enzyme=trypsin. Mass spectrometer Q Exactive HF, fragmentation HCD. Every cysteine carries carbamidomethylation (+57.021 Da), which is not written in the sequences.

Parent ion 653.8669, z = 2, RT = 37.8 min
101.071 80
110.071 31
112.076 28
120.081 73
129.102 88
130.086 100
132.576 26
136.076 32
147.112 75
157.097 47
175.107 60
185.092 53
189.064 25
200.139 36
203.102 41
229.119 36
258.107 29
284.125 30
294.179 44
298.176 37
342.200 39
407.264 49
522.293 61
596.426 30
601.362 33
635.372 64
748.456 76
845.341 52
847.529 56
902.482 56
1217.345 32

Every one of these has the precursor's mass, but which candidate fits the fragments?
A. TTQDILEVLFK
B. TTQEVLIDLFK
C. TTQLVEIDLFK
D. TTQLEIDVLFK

B, which is TTQEVLIDLFK.

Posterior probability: 0.99
Peak annotations: 147.112 = y1, 294.179 = y2, 407.264 = y3, 522.293 = y4, 635.372 = y5, 748.456 = y6, 847.529 = y7, 203.102 = b2, 129.102 = y1-H2O, 130.086 = y1-NH3, 185.092 = b2-H2O, 175.107 = a2, 229.119 = int(EV), 258.107 = int(QE), 342.200 = int(EVL), 101.071 = immonium Q, 120.081 = immonium F